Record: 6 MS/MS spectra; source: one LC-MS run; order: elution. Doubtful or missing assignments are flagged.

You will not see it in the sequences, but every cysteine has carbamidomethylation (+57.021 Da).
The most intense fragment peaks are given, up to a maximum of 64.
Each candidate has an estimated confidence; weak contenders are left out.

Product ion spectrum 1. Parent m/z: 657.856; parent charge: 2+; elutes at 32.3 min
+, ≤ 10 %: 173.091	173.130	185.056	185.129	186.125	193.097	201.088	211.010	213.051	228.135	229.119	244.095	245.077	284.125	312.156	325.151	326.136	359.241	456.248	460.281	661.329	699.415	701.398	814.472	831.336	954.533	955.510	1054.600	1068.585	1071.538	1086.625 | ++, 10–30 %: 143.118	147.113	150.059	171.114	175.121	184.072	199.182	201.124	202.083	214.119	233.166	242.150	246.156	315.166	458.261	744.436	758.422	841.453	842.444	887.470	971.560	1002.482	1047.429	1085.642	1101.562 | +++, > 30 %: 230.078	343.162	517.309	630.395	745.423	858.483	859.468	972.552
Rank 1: NDLINN(deam)LGTIAR
Confidence: 0.80
Next best: NDLIN(deam)NLGTIAR (0.15)
The site of the modification is ambiguous.
Matched peaks, assuming the first: [(143.118, "LG-CO internal"), (171.114, "LG internal"), (175.121, "y1"), (185.129, "IA internal"), (201.124, "DL-CO internal"), (202.083, "a2"), (213.051, "b2-NH3"), (228.135, "IN internal"), (229.119, "DL internal"), (230.078, "b2"), (246.156, "y2"), (315.166, "a3"), (325.151, "b3-H2O"), (326.136, "b3-NH3"), (343.162, "b3"), (359.241, "y3"), (456.248, "b4"), (460.281, "y4"), (517.309, "y5"), (630.395, "y6"), (745.423, "y7"), (841.453, "y8-H2O"), (842.444, "y8-NH3"), (859.468, "y8"), (954.533, "y9-H2O"), (955.510, "y9-NH3"), (972.552, "y9"), (1085.642, "y10")]

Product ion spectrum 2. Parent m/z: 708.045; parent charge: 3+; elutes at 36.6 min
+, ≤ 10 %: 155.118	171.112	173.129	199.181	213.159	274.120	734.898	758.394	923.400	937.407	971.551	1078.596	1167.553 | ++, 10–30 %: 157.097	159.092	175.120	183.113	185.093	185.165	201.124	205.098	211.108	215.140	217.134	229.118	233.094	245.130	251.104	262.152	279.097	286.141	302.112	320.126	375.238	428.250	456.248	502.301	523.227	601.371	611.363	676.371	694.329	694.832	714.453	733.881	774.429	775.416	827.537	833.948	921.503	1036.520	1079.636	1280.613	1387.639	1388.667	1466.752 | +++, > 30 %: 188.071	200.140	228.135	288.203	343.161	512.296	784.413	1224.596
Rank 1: NLDLVTN(deam)GTDNHLIVVDLR
Confidence: 0.95
Monoisotopic mass: 2121.1066 Da
Order taken from the database: N1-L2, G8-H12, V16-D17
Matched peaks: [(173.129, "VT-CO internal"), (175.120, "y1"), (183.113, "VT-H2O internal"), (185.165, "LV-CO internal"), (200.140, "a2"), (201.124, "VT internal"), (211.108, "b2-NH3"), (213.159, "LV internal"), (228.135, "b2"), (229.118, "LD internal"), (288.203, "y2"), (343.161, "b3"), (428.250, "a4"), (456.248, "b4"), (502.301, "y4"), (601.371, "y5"), (676.371, "y12 2+"), (714.453, "y6"), (733.881, "y13 2+"), (775.416, "y14-H2O 2+"), (784.413, "y14 2+"), (827.537, "y7"), (833.948, "y15 2+"), (1466.752, "y13")]

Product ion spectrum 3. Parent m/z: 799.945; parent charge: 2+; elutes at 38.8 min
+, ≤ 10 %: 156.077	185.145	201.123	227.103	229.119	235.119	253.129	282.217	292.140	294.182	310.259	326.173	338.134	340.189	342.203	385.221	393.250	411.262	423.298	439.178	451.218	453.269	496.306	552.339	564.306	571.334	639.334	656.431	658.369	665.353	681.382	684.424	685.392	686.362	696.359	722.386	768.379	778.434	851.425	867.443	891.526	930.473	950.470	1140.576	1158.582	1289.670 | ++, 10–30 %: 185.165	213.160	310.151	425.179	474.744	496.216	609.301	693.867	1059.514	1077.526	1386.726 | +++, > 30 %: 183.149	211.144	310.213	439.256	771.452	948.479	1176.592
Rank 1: LVPIVEPEILADGPH
Confidence: 0.99
Monoisotopic mass: 1597.8716 Da
Order taken from the database: L1-V2
Matched peaks: [(156.077, "y1"), (183.149, "PI-CO internal"), (185.165, "a2"), (201.123, "VE-CO internal"), (211.144, "PI internal"), (213.160, "b2"), (227.103, "EP internal"), (229.119, "VE internal"), (235.119, "y2-H2O"), (253.129, "y2"), (282.217, "a3"), (292.140, "y3-H2O"), (310.151, "y3"), (310.213, "b3"), (326.173, "VEP internal"), (340.189, "PEI internal"), (342.203, "IVE internal"), (423.298, "b4"), (425.179, "y4"), (439.256, "PIVE internal"), (453.269, "PEIL internal"), (474.744, "y9 2+"), (496.216, "y5"), (609.301, "y6"), (639.334, "PEILAD internal"), (665.353, "PIVEPE internal"), (693.867, "y13 2+"), (722.386, "y7"), (851.425, "y8"), (930.473, "y9-H2O"), (948.479, "y9"), (1059.514, "y10-H2O"), (1077.526, "y10"), (1158.582, "y11-H2O"), (1176.592, "y11"), (1289.670, "y12"), (1386.726, "y13")]

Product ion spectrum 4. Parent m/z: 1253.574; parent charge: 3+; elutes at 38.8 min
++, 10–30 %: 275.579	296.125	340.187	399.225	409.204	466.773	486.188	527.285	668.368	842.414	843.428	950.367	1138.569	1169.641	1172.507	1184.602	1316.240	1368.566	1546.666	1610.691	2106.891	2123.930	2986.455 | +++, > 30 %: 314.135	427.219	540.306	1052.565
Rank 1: SPELIGAGDQGIMFGYATDETENYM(ox)PLTHHYATL
Confidence: 0.35
Next best: SPELIGAGDQGIM(ox)FGYATDETENYMPLTHHYATL (0.20); something else (0.45)
The site of the modification is ambiguous.
Matched peaks, assuming the first: [(296.125, "b3-H2O"), (314.135, "b3"), (340.187, "PEL internal"), (399.225, "a4"), (409.204, "b4-H2O"), (427.219, "b4"), (540.306, "b5"), (668.368, "b7"), (842.414, "y7"), (1052.565, "y9"), (1138.569, "b12")]

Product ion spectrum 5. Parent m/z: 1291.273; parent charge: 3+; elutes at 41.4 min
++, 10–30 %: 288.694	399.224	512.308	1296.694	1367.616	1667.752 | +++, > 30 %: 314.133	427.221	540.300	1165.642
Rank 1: SPELIGAGDQGIM(ox)FGYATDETENYMPLTHHYATLL
Confidence: 0.50
Next best: SPELIGAGDQGIMFGYATDETENYM(ox)PLTHHYATLL (0.10); something else (0.40)
The site of the modification is ambiguous.
Matched peaks, assuming the first: [(314.133, "b3"), (399.224, "a4"), (427.221, "b4"), (512.308, "a5"), (540.300, "b5"), (1165.642, "y10"), (1296.694, "y11"), (1367.616, "y23 2+")]

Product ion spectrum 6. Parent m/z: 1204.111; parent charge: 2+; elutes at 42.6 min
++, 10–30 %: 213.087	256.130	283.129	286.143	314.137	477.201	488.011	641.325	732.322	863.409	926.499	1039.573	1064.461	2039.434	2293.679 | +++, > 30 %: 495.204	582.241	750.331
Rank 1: GIDVQQVSLVINYDLPASPDTY
Confidence: 0.90
Monoisotopic mass: 2406.1955 Da
Order taken from the database: G1-D3, V4-Q6, V7-V10, I11-D14, P16-A17, P19-D20, T21-Y22
Matched peaks: [(213.087, "PD internal"), (256.130, "PAS internal"), (283.129, "y2"), (286.143, "b3"), (314.137, "PDT internal"), (477.201, "y4-H2O"), (495.204, "y4"), (582.241, "y5"), (641.325, "b6"), (732.322, "y7-H2O"), (750.331, "y7"), (863.409, "y8"), (1039.573, "b10")]

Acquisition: Sample conditions: organism: Plasmodium falciparum; strain: NF54; extract: streptavidin pull-down of biotinylated proteins; method: nanoLC-MS/MS Orbitrap Exploris 480 DDA positive mode. Proteins were cut into peptides with trypsin. The method of fragmentation was HCD.